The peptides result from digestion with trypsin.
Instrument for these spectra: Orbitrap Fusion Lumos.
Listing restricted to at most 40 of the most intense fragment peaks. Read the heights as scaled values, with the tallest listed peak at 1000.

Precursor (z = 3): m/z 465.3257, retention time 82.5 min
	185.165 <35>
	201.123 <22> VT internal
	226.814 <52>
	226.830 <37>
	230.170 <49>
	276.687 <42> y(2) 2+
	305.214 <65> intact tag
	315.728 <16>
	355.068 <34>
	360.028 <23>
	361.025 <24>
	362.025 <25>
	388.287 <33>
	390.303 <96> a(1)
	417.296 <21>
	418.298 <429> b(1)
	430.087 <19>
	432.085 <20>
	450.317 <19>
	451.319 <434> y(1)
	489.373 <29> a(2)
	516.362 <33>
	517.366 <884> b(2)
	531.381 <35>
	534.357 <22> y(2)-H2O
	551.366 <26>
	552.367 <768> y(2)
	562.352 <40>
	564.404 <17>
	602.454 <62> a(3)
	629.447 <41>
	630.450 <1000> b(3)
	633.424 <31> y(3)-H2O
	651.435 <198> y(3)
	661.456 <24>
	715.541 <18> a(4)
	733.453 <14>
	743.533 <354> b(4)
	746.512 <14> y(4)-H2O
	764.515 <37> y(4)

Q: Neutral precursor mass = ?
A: Taking the proton mass 1.00728 off the m/z and then multiplying by 3 gives 1392.955 Da.

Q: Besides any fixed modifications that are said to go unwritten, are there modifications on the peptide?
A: Yep: a TMTpro tag on the N-terminus and a TMTpro tag on K7.

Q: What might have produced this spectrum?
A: [TMTpro]-IVILVTK[TMTpro]
Probability correct: 99%

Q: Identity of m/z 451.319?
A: The peak at m/z 451.319 is y(1): the last residue (K), charge 1+.

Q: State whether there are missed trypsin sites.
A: Zero.